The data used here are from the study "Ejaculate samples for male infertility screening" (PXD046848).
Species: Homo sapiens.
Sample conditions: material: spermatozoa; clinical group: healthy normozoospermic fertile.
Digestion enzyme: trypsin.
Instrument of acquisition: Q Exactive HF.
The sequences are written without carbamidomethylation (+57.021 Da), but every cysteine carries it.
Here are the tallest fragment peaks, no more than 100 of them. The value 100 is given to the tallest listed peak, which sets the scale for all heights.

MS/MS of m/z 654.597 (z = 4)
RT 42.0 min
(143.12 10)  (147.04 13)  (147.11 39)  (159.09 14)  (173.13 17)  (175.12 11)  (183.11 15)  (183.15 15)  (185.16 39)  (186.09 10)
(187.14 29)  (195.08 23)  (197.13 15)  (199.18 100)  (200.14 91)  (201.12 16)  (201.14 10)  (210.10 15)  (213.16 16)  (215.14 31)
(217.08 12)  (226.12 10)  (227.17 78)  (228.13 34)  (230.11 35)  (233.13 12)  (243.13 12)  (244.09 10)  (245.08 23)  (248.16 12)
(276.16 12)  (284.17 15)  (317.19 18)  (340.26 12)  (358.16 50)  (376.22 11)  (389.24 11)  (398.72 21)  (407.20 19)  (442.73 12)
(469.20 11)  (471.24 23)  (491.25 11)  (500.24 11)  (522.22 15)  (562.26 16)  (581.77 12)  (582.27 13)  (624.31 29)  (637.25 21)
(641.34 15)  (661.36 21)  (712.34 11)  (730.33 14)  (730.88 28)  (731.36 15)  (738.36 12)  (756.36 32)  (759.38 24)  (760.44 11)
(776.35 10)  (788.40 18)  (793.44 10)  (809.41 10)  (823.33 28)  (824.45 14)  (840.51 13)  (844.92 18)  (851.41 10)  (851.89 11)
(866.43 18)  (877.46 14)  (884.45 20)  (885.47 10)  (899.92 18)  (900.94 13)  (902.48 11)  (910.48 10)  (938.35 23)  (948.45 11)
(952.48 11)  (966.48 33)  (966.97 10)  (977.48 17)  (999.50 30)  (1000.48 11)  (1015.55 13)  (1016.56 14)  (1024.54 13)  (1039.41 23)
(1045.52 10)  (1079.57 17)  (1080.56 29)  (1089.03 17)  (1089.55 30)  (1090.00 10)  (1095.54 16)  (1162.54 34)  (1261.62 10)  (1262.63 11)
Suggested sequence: IILVSSANEIDVRPCPLNPNEHK
P(correct): 99%
Other contenders: none
Modified residues: only the fixed ones; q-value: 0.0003; From protein: Interleukin-1 receptor type 1 (IL1R1, P14778); Residues: 30-52; Neutral mass: 2614.359 Da
Fragment ions: {"a2": 199.18, "b2": 227.17, "y1": 147.11, "y16++": 966.48, "y5": 624.31, "y12++": 730.88, "y20+++": 759.38, "y13++": 788.40, "y14++": 844.92, "y19++": 1089.03, "y2": 284.17, "int PCPLN": 582.27, "y15-NH3++": 900.94, "y6": 738.36, "b3": 340.26, "b9-NH3": 910.48, "y18++": 1045.52}